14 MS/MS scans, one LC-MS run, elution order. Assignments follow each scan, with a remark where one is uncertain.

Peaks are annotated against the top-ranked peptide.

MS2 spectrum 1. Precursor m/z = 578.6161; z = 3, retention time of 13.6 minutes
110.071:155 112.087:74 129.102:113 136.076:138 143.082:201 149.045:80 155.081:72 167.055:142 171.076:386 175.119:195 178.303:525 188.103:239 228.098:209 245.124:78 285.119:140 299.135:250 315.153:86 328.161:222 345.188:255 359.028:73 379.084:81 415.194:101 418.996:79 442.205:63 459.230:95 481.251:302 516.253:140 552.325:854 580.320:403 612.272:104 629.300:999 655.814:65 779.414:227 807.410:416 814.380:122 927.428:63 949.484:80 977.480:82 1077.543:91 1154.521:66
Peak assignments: 112.087 imm R-NH3; 143.082 P(+15.99)G-CO internal; 155.081 GP internal; 171.076 P(+15.99)G internal; 175.119 y_1; 228.098 NP(+15.99) internal; 285.119 P(+15.99)GN internal; 299.135 P(+15.99)GQ internal; 315.153 y_6^2; 328.161 y_3-NH3; 345.188 y_3; 442.205 y_4-NH3; 459.230 y_4; 481.251 b_5; 516.253 y_5; 552.325 a_6; 580.320 b_6; 612.272 y_6-NH3; 629.300 y_6; 655.814 y_14^2; 779.414 a_9; 807.410 b_9; 814.380 y_8; 927.428 y_9; 949.484 a_11; 977.480 b_11; 1154.521 y_12
Possible peptides:
* RGPP(+15.99)GVP(+15.99)GGP(+15.99)GQP(+15.99)GNP(+15.99)GR: moderate

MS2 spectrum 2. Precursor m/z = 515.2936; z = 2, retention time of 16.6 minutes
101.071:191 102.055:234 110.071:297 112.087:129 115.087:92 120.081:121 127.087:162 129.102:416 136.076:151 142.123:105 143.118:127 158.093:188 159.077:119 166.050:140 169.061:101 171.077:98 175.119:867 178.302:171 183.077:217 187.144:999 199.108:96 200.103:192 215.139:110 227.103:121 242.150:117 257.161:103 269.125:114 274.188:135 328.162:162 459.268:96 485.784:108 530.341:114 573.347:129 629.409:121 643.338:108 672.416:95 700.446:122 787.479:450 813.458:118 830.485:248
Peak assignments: 101.071 imm Q; 112.087 imm R-NH3; 158.093 y_1-NH3; 175.119 y_1; 183.077 b_2-NH3; 200.103 b_2; 269.125 b_3-H2O; 573.347 y_4; 672.416 y_5; 813.458 y_7-NH3; 830.485 y_7
Possible peptides:
* AQSAVNK(+43.01)IR: moderate

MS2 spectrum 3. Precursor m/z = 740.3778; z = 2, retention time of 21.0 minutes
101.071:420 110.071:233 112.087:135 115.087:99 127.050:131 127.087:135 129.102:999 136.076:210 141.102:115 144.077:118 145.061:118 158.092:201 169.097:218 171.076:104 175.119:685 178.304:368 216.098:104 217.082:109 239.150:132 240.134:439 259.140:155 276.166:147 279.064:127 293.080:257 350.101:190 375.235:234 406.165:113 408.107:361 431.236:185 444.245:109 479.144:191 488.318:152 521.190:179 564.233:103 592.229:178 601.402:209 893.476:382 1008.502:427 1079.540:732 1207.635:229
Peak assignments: 101.071 imm Q; 112.087 imm R-NH3; 127.050 b_2-H2O; 145.061 b_2; 158.092 y_1-NH3; 175.119 y_1; 259.140 y_2-NH3; 276.166 y_2; 350.101 ADM(+31.99) internal; 375.235 y_3; 406.165 M(+31.99)EL internal; 408.107 DM(+31.99)E internal; 479.144 ADM(+31.99)E internal; 488.318 y_4; 521.190 DM(+31.99)EL internal; 601.402 y_5; 893.476 y_7; 1008.502 y_8; 1079.540 y_9; 1207.635 y_10
Possible peptides:
* GSQKADM(+31.99)ELIVTR: high
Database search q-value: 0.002; Order not fixed by the main ion series: G1-S2, M7-E8

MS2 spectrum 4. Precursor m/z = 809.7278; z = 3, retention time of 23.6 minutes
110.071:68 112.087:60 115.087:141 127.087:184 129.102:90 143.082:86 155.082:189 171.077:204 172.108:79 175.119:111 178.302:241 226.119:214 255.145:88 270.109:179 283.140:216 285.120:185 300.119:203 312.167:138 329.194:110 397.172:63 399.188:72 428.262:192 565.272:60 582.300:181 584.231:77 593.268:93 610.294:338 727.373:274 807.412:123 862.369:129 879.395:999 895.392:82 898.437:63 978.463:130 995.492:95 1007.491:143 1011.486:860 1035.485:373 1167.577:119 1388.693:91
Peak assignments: 112.087 imm R-NH3; 127.087 GP-CO internal; 143.082 P(+15.99)G-CO internal; 155.082 GP internal; 171.077 P(+15.99)G internal; 175.119 y_1; 226.119 PQ internal; 255.145 y_2-NH3; 270.109 PGD internal; 283.140 GPQ internal; 285.120 P(+15.99)GN internal; 300.119 P(+15.99)GE internal; 312.167 y_3-NH3; 329.194 y_3; 397.172 PP(+15.99)GE internal; 399.188 P(+15.99)GEV internal; 428.262 y_4; 582.300 a_6; 584.231 P(+15.99)GNP(+15.99)GE internal; 593.268 b_6-NH3; 610.294 b_6; 727.373 y_7; 862.369 b_9-NH3; 879.395 b_9; 898.437 y_9; 978.463 b_10; 1007.491 a_11; 1011.486 y_10; 1035.485 b_11; 1167.577 y_12
Possible peptides:
* RGPP(+15.99)GEPGDVGPQGVP(+15.99)GNP(+15.99)GEVGPR: very low

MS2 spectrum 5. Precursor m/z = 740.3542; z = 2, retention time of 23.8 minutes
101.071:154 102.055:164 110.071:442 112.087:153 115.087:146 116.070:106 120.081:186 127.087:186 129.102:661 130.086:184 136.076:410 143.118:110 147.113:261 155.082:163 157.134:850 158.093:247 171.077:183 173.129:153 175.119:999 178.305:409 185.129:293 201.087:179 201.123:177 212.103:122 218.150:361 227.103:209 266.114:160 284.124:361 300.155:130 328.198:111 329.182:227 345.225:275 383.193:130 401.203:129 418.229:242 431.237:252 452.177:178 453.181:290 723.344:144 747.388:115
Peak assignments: 101.071 imm Q; 102.055 imm E; 129.102 y_1-H2O; 130.086 y_1-NH3; 147.113 y_1; 157.134 a_2; 185.129 b_2; 201.123 y_2-NH3; 218.150 y_2; 300.155 b_3; 329.182 y_3-H2O; 401.203 y_4-NH3; 418.229 y_4; 747.388 y_7
Possible peptides:
* AIDSM(+15.99)QASLEAEAK: moderate
* ALESM(+15.99)QGSLEAEAK: very low
More than one peptide fits the precursor and some of the fragments.

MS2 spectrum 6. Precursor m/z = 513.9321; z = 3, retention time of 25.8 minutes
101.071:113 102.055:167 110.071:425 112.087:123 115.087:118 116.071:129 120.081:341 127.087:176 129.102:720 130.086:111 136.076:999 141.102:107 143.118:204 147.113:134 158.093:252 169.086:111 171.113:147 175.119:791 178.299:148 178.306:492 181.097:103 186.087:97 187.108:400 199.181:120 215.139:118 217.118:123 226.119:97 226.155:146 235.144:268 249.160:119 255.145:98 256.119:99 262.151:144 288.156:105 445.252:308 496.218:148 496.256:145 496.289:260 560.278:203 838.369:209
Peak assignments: 112.087 imm R-NH3; 136.076 imm Y; 158.093 y_1-NH3; 175.119 y_1; 235.144 a_2; 445.252 y_4; 560.278 y_5; 838.369 y_7
Possible peptides:
* VYLTPKYDN(+0.98)NGVR: moderate
* VYLTPKYDNN(+0.98)GVR: very low
Positional isomers that this scan does not fully resolve.

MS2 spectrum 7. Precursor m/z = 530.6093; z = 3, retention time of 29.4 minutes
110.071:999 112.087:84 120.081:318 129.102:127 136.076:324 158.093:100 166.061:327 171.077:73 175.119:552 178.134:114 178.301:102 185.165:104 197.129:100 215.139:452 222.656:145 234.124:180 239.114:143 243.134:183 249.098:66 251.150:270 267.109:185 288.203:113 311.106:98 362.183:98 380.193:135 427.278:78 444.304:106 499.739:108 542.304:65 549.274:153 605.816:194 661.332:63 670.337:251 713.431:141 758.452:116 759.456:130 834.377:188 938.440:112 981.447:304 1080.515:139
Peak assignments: 110.071 imm H; 112.087 imm R-NH3; 120.081 imm F; 158.093 y_1-NH3; 175.119 y_1; 215.139 EI-CO internal; 222.656 y_3^2; 239.114 HE-CO internal; 243.134 EI internal; 249.098 HE-H2O internal; 251.150 b_2; 267.109 HE internal; 288.203 y_2; 311.106 FM(+31.99) internal; 362.183 b_3-H2O; 380.193 b_3; 427.278 y_3-NH3; 444.304 y_3; 499.739 y_7^2; 542.304 y_4-NH3; 549.274 y_8^2; 605.816 y_9^2; 661.332 y_10-H2O^2; 670.337 y_10^2; 834.377 y_6-NH3; 981.447 y_7-NH3; 1080.515 y_8-NH3
Possible peptides:
* IHEIVFM(+31.99)EDRIR: moderate

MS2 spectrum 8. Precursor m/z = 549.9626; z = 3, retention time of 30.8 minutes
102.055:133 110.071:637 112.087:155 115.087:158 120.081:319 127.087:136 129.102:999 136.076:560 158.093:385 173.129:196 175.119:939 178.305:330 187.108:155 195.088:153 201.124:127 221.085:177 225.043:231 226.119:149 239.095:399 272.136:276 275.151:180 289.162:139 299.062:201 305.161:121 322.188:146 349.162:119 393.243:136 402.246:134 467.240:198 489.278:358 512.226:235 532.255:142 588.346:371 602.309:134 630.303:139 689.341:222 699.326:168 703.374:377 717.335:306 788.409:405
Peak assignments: 112.087 imm R-NH3; 120.081 imm F; 136.076 imm Y; 158.093 y_1-NH3; 173.129 SI-CO internal; 175.119 y_1; 187.108 SV internal; 201.124 SI internal; 272.136 y_3-NH3; 289.162 y_3; 402.246 y_4; 467.240 b_3; 489.278 y_5; 588.346 y_6; 602.309 a_4; 630.303 b_4; 689.341 a_5; 699.326 b_5-H2O; 703.374 y_7; 717.335 b_5
Possible peptides:
* RYFYSVKDVSIGGR as its M+1 isotope: very high
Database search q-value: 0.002; Order not fixed by the main ion series: R1-F3, V6-K7

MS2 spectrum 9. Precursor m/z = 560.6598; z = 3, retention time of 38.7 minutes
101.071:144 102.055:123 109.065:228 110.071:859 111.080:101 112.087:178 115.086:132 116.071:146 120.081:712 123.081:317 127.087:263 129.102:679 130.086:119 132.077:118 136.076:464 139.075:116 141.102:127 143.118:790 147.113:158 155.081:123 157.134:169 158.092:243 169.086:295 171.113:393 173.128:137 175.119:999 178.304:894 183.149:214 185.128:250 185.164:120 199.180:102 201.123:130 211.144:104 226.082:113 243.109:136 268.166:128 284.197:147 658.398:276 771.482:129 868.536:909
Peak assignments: 101.071 imm Q; 112.087 imm R-NH3; 143.118 a_2; 158.092 y_1-NH3; 171.113 b_2; 175.119 y_1; 268.166 PLG internal; 284.197 b_3; 658.398 y_6; 771.482 y_7; 868.536 y_8
Possible peptides:
* AVIAVNQDPLGLQGKR as its M+1 isotope: high
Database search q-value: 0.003; Order not fixed by the main ion series: A1-V2, A4-D8, G11-K15

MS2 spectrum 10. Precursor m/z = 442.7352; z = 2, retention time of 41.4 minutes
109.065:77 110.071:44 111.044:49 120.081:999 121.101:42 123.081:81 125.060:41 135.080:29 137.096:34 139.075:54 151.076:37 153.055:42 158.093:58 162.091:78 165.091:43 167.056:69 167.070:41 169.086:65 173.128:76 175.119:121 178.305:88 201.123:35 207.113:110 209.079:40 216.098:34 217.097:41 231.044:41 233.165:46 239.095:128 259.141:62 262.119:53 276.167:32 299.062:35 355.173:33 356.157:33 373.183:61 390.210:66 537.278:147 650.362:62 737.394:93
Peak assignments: 120.081 imm F; 158.093 y_1-NH3; 173.128 SL-CO internal; 175.119 y_1; 201.123 SL internal; 207.113 a_2; 216.098 NT internal; 217.097 b_2-H2O; 259.141 y_2-NH3; 262.119 FN internal; 276.167 y_2; 373.183 y_3-NH3; 390.210 y_3; 537.278 y_4; 650.362 y_5; 737.394 y_6
Possible peptides:
* FSLFNTR: very high
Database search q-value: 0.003; Order not fixed by the main ion series: none

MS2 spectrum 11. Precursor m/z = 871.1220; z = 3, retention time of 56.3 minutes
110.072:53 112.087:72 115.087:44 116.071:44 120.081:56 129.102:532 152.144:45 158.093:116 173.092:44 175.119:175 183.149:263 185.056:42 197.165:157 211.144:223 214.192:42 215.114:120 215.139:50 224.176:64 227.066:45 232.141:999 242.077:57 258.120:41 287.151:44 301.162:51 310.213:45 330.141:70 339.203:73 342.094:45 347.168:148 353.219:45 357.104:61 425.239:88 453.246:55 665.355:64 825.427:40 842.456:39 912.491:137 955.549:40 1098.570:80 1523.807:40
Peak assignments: 112.087 imm R-NH3; 120.081 imm F; 158.093 y_1-NH3; 175.119 y_1; 183.149 LP-CO internal; 211.144 LP internal; 214.192 a_2; 215.114 y_2-NH3; 224.176 b_2-H2O; 232.141 y_2; 310.213 PLV internal; 330.141 y_3-NH3; 339.203 PLQ internal; 347.168 y_3; 353.219 b_3-H2O; 425.239 PLVD internal; 453.246 PLQN internal; 665.355 y_11^2; 912.491 y_8
Possible peptides:
* KLEDDSGLPLVDNFRPLQNLN(+0.98)GR: low

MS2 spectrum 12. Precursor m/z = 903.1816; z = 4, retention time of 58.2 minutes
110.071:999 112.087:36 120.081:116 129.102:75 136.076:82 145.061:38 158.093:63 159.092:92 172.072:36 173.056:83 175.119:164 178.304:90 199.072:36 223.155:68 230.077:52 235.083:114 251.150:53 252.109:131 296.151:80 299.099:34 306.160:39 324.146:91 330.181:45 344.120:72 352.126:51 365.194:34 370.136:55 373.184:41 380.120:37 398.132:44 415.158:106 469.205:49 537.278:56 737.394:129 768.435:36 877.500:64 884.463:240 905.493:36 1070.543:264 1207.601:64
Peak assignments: 110.071 imm H; 112.087 imm R-NH3; 120.081 imm F; 145.061 a_2; 158.093 y_1-NH3; 159.092 imm W; 172.072 GN internal; 173.056 b_2; 175.119 y_1; 223.155 HL-CO internal; 230.077 b_3; 251.150 HL internal; 252.109 NH internal; 296.151 HW-CO internal; 324.146 HW internal; 344.120 b_4; 365.194 NHL internal; 373.184 y_3-NH3; 398.132 b_5-NH3; 415.158 b_5; 537.278 y_4; 737.394 y_6; 884.463 y_7; 1070.543 y_8; 1207.601 y_9
Possible peptides:
* DGGNAVNHLM(+15.99)DELDAGRLLEQHHWFSLFNTR as its M+1 isotope: low
* DGGNAVN(+0.98)HLM(+15.99)DELDAGRLLEQHHWFSLFNTR: very low
Deamidation and a 13C precursor both add about 1 Da.

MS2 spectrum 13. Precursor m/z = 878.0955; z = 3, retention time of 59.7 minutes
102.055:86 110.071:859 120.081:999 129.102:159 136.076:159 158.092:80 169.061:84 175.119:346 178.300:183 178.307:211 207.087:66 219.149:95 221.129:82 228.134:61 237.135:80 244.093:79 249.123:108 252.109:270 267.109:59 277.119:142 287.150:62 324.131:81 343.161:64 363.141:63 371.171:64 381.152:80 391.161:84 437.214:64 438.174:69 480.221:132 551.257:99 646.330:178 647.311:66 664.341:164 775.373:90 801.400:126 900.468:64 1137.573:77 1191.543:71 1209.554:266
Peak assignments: 102.055 a_1; 110.071 imm H; 120.081 imm F; 158.092 y_1-NH3; 169.061 b_2-H2O; 175.119 y_1; 221.129 TF-CO internal; 228.134 LN internal; 237.135 VH internal; 244.093 NE internal; 249.123 TF internal; 252.109 HN internal; 277.119 FE internal; 343.161 LND internal; 363.141 HNE-H2O internal; 381.152 HNE internal; 391.161 NEF internal; 480.221 EVHN internal; 646.330 y_5-H2O; 647.311 y_5-NH3; 664.341 y_5; 801.400 y_6; 900.468 y_7; 1191.543 b_10-H2O; 1209.554 b_10
Possible peptides:
* EGTFEFRLNDFVFEVHNEFVR as its M+1 isotope: high
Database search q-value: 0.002; Order not fixed by the main ion series: E1-D10, F11-E14, N17-V20

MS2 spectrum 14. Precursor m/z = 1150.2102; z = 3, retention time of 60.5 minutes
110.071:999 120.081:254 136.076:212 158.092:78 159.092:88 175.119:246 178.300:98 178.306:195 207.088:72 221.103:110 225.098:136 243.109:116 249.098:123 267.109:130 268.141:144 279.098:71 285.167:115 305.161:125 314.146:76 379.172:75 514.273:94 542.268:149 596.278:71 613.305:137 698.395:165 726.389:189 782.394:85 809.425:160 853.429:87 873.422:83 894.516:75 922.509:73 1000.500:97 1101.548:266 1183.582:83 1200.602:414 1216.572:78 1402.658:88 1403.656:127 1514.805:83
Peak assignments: 110.071 imm H; 120.081 imm F; 136.076 imm Y; 158.092 y_1-NH3; 159.092 imm W; 175.119 y_1; 207.088 HS-H2O internal; 225.098 HS internal; 243.109 AGN internal; 249.098 EH-H2O internal; 267.109 EH internal; 268.141 b_2-NH3; 279.098 YD internal; 285.167 b_2; 305.161 y_2-NH3; 314.146 AGNA internal; 514.273 a_4; 542.268 b_4; 596.278 b_5-NH3; 613.305 b_5; 698.395 a_6; 726.389 b_6; 782.394 y_7; 809.425 b_7-CH4SO; 853.429 y_8; 873.422 b_7; 922.509 b_8-CH4SO; 1000.500 y_9; 1101.548 y_10; 1200.602 b_10-CH4SO; 1216.572 y_11; 1402.658 y_12; 1403.656 y_12 13C
Possible peptides:
* QRQEALM(+15.99)LYDVLEHSTDWDTFAGNAAFFR as its M+1 isotope: high
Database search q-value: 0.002; Order not fixed by the main ion series: Q1-R2, Q3-E4, L8-D17, G23-F28

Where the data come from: Origin (species): Scylla paramamosain. The digestion used trypsin. Fragmentation: HCD; instrument: Orbitrap Fusion Lumos.